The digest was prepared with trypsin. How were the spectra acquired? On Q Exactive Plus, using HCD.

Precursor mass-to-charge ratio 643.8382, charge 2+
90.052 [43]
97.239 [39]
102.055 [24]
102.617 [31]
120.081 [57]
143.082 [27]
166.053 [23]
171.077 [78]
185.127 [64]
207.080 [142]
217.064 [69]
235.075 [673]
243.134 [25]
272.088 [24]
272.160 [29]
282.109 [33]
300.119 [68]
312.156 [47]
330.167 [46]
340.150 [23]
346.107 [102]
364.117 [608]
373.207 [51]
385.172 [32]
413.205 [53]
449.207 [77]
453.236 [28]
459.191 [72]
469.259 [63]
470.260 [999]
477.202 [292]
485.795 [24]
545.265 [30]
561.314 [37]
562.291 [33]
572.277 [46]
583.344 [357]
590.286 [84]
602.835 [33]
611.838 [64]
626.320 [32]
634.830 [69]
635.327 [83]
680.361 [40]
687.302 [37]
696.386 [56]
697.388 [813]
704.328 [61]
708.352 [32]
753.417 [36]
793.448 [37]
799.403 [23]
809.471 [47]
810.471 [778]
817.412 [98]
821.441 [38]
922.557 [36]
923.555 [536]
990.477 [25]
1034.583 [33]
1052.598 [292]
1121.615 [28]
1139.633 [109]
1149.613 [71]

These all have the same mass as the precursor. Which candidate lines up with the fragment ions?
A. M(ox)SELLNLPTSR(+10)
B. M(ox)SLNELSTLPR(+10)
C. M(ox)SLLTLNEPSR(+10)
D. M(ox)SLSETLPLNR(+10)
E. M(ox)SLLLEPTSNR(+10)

M(ox)SELLNLPTSR(+10) (A). Ion matches (b and y): 16 for A, 7 for B, 7 for C, 5 for D and 5 for E.

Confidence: very strong, 99%
Peaks accounted for:
185.127,y1
272.160,y2
373.207,y3
470.260,y4
583.344,y5
697.388,y6
810.471,y7
923.555,y8
1052.598,y9
1139.633,y10
235.075,b2
364.117,b3
477.202,b4
590.286,b5
704.328,b6
817.412,b7
453.236,y4-NH3
680.361,y6-NH3
793.448,y7-NH3
1034.583,y9-H2O
1121.615,y10-H2O
561.314,y10-H2O^2
171.077,b2-CH4SO
217.064,b2-H2O
300.119,b3-CH4SO
346.107,b3-H2O
413.205,b4-CH4SO
459.191,b4-H2O
572.277,b5-H2O
687.302,b6-NH3
753.417,b7-CH4SO
799.403,b7-H2O
207.080,a2
449.207,a4
562.291,a5
611.838,p-CH4SO^2
634.830,p-H2O^2
635.327,p-NH3^2
243.134,internal EL
312.156,internal SEL-H2O
330.167,internal SEL
102.055,imm. E